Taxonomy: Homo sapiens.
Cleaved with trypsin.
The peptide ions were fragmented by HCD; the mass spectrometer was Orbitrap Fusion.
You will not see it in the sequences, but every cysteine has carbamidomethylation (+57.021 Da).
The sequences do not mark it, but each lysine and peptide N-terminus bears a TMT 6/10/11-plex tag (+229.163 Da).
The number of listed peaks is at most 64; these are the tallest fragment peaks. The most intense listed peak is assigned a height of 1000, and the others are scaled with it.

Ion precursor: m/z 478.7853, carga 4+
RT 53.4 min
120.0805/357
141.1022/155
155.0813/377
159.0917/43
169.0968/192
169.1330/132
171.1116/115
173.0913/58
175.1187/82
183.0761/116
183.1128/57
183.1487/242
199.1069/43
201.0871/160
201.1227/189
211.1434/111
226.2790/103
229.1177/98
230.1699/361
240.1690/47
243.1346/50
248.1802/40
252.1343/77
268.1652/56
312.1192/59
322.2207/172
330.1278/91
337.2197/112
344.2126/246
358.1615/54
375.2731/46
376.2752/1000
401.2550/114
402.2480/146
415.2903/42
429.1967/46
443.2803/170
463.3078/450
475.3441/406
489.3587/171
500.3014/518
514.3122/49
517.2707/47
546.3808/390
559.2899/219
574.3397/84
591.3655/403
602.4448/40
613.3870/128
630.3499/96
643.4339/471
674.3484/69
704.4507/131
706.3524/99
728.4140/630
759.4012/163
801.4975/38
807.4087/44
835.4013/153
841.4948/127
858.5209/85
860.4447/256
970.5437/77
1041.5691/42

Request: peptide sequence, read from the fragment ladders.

The 4+ precursor ion, m/z 478.7853, has neutral mass 1911.112 Da.

y-ion series, C-terminus onward, starting at 19.018 (water plus a proton):
y1 376.2752: +357.2574 = K(+229.16)
y2 475.3441: +99.0689 = V
y3 546.3808: +71.0367 = A
y4 643.4339: +97.0531 = P
Subtract the last y ion from the whole peptide (MH+): 1268.69 = an unread stretch

b ions, from the N-terminus, starting at a proton (1.007):
b1 344.2126: +343.2053 = N with the terminal +229.16
b2 443.2803: +99.0677 = V
b3 500.3014: +57.0211 = G
b4 613.3870: +113.0856 = L/I
b5 728.4140: +115.0270 = D
b6 841.4948: +113.0808 = L/I
b7 970.5437: +129.0489 = E
b8 1041.5691: +71.0254 = A

b 1041.5691 plus y 643.4339 differs from the neutral mass plus two protons by 228.12 = maybe D + L/I, or E + V; order not shown

Together the steps give NVGLDLEA(228.12 Da)PAVK, with each open stretch written as its mass. L stands for leucine or isoleucine, which have the same mass.

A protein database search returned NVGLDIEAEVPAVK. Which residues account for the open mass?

228.12 = EV (calculated 228.111)
Its calculated mass is 1911.108 Da, and the precursor gives 1911.112.

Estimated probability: 0.99
Peak annotations: 141.10: internal-PA-28, 169.10: internal-PA, 171.11: internal-GL, 173.09: internal-EA-28, 183.08: internal-EA-18, 201.09: internal-EA, 201.12: internal-LD-28, 229.12: internal-LD, 230.17: whole tag, 243.13: internal-IE, 268.17: internal-VPA, 312.12: internal-EAE-18, 322.22: y(4)(2+), 330.13: internal-EAE, 344.21: b(1), 358.16: internal-DIE, 376.28: y(1), 415.29: a(2), 429.20: internal-DIEA, 443.28: b(2), 475.34: y(2), 500.30: b(3), 546.38: y(3), 613.39: b(4), 643.43: y(4), 728.41: b(5), 841.49: b(6), 970.54: b(7), 1041.57: b(8)